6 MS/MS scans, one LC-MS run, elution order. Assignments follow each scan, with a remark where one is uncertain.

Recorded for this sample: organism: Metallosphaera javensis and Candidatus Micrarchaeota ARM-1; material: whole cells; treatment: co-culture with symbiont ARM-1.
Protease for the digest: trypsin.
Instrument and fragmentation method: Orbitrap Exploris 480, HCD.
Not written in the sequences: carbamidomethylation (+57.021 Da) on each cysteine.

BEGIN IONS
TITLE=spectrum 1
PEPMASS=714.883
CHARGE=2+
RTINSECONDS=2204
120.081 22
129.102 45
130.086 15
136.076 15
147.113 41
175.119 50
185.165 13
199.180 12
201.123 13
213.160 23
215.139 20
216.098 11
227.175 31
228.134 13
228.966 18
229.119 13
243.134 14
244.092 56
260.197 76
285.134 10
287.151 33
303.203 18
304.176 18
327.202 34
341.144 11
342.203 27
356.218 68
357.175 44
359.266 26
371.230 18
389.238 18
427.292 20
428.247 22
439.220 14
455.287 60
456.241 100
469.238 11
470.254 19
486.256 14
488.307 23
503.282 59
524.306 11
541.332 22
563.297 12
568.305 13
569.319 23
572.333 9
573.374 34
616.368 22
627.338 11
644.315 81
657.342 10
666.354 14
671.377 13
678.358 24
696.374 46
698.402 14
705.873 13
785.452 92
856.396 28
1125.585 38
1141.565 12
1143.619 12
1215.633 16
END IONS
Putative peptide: FRPQDPDLTAIR
Chance of being right: 90%
Could also be: nothing close
Precursor neutral mass: 1427.751 Da
Interpreted peaks: 120.081 [F immonium], 175.119 [y1], 287.151 [b2-NH3], 304.176 [b2], 341.144 [internal PQD], 563.297 [y10^2], 573.374 [y5], 644.315 [b5], 671.377 [y6-NH3], 705.873 [p-H2O^2], 785.452 [y7], 856.396 [b7], 1125.585 [y10], 1141.565 [b10]

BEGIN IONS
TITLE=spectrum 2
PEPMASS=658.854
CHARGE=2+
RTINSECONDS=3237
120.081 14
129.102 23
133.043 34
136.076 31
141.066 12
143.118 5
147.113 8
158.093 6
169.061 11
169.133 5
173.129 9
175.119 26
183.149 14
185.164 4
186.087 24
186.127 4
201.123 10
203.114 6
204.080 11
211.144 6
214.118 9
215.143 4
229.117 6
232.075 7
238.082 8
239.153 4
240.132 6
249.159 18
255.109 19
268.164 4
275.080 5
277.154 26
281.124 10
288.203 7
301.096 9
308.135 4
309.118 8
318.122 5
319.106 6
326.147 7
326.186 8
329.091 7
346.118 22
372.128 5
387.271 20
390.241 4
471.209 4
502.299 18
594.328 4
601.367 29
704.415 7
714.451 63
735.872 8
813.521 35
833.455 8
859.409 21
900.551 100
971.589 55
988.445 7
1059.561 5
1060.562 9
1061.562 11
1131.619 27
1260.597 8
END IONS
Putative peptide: ANCASVLVDVIR
Chance of being right: 99%
Could also be: nothing close
Precursor neutral mass: 1315.693 Da
Interpreted peaks: 133.043 [C(cam) immonium], 158.093 [a2], 169.061 [b2-NH3], 175.119 [y1], 186.087 [b2], 204.080 [internal CA-CO], 232.075 [internal CA], 275.080 [internal NC], 288.203 [y2], 301.096 [internal CAS-H2O], 318.122 [a3], 319.106 [internal CAS], 329.091 [b3-NH3], 346.118 [b3], 387.271 [y3], 502.299 [y4], 601.367 [y5], 714.451 [y6], 813.521 [y7], 900.551 [y8], 971.589 [y9], 1131.619 [y10]

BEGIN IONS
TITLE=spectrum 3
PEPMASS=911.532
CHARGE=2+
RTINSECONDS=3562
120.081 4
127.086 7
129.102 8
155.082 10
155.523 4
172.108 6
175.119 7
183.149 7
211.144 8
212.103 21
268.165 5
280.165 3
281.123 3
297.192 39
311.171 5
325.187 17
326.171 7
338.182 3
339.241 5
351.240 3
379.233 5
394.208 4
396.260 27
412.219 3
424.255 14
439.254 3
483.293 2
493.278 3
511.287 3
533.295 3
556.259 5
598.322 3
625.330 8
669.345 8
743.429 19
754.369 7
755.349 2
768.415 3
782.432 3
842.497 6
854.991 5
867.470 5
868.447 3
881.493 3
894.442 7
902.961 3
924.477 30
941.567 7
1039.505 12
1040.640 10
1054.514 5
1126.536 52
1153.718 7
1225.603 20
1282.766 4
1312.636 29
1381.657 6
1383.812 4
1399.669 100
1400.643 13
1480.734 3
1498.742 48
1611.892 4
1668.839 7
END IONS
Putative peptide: LPLDTEIVVVPLKEEK
Chance of being right: 90%
Could also be: nothing close
Precursor neutral mass: 1821.049 Da
Interpreted peaks: 129.102 [y1-H2O], 183.149 [a2], 211.144 [b2], 439.254 [b4], 533.295 [y4], 669.345 [b6], 743.429 [y6], 782.432 [b7], 842.497 [y7], 854.991 [y15^2], 881.493 [b8], 941.567 [y8], 1040.640 [y9], 1153.718 [y10], 1282.766 [y11], 1383.812 [y12]

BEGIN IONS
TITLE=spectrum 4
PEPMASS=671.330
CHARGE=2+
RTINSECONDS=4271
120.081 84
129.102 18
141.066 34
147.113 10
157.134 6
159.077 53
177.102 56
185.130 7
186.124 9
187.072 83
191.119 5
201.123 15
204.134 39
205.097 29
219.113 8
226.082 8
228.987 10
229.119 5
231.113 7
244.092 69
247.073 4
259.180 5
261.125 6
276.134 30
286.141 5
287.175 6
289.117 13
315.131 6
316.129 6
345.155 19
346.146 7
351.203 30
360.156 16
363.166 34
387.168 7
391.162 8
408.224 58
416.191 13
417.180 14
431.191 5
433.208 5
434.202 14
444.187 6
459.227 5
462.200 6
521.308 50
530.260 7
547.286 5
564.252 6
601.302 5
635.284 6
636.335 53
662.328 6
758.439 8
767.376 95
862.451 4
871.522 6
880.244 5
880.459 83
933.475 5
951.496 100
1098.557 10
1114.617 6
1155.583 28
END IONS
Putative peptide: GEGFALMDLGFGK
Chance of being right: 99%
Could also be: nothing close
Precursor neutral mass: 1340.645 Da
Interpreted peaks: 120.081 [F immonium], 129.102 [y1-H2O], 147.113 [y1], 157.134 [internal AL-CO], 159.077 [a2], 177.102 [internal GF-CO], 185.130 [internal AL], 186.124 [y2-H2O], 187.072 [b2], 191.119 [internal FA-CO], 201.123 [internal DL-CO], 204.134 [y2], 205.097 [internal GF], 219.113 [internal FA], 226.082 [b3-H2O], 229.119 [internal DL], 244.092 [b3], 247.073 [internal MD], 276.134 [internal GFA], 286.141 [internal DLG], 351.203 [y3], 360.156 [internal LMD], 363.166 [a4], 391.162 [b4], 408.224 [y4], 417.180 [internal MDLG], 433.208 [internal DLGF], 434.202 [a5], 444.187 [b5-H2O], 462.200 [b5], 521.308 [y5], 636.335 [y6], 662.328 [p-H2O^2], 767.376 [y7], 862.451 [y8-H2O], 880.459 [y8], 951.496 [y9], 1098.557 [y10], 1155.583 [y11]

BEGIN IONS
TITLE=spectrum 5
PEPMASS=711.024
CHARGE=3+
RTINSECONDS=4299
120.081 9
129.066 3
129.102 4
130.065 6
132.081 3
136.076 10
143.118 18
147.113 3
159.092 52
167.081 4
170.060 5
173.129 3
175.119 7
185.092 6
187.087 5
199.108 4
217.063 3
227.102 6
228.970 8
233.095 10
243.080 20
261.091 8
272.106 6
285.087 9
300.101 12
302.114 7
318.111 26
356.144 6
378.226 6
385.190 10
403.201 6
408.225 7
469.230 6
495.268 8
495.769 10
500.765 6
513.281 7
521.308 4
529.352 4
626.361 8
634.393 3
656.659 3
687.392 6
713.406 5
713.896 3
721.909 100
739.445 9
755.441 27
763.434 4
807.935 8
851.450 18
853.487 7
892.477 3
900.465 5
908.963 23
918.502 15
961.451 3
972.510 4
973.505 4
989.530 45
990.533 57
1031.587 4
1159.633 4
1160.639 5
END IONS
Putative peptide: GAWDSGDPGLLFIDEINRR
Chance of being right: 90%
Could also be: nothing close
Precursor neutral mass: 2130.050 Da
Interpreted peaks: 120.081 [F immonium], 129.066 [b2], 159.092 [W immonium], 175.119 [y1], 513.281 [internal EINR], 687.392 [y5], 721.909 [y12^2], 807.935 [y14^2], 851.450 [y15^2], 908.963 [y16^2]
Likely interfering peptide: EMGIPEELLNFK, 2+, precursor 710.36. Ions: 147.113 [y1], 261.091 [b2], 318.111 [b3], 408.225 [y3], 521.308 [y4], 634.393 [y5], 763.434 [y6], 892.477 [y7], 989.530 [y8], 1159.633 [y10]

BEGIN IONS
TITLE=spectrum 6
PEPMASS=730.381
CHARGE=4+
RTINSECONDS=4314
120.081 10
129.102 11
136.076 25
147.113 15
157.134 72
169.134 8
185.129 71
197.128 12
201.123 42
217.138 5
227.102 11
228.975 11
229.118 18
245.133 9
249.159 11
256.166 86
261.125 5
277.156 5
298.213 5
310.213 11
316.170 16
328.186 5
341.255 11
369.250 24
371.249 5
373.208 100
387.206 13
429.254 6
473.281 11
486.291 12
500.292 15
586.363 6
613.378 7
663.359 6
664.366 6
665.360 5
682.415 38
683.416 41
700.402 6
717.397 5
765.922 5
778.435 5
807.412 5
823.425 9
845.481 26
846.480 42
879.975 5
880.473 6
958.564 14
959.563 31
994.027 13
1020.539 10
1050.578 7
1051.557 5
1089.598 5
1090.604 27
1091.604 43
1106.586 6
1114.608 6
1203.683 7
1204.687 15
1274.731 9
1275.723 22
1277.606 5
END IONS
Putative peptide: DIMALM(+15.99)QLDLLDVADKEGRPLPYSAK
Chance of being right: 55%
Could also be: DIM(+15.99)ALMQLDLLDVADKEGRPLPYSAK (prob. 35%)
Too few site-determining ions to place the modification firmly.
Precursor neutral mass: 2917.495 Da
Interpreted peaks, taking the likeliest candidate: 129.102 [y1-H2O], 136.076 [Y immonium], 147.113 [y1], 201.123 [a2], 229.118 [b2], 316.170 [internal IMA], 328.186 [internal LDV], 373.208 [y10^3], 429.254 [internal IMAL], 765.922 [y14^2], 823.425 [y15^2], 879.975 [y16^2], 880.473 [y16^2 13C], 994.027 [y18^2], 1050.578 [y19^2], 1114.608 [y20^2]
Likely interfering peptide: AIALMLYPVIPEK, 2+, precursor 729.43. Ions: 185.129 [b2], 256.166 [b3], 369.250 [b4], 486.291 [y4], 500.292 [b5], 613.378 [b6], 682.415 [y6], 845.481 [y7], 958.564 [y8], 1089.598 [y9]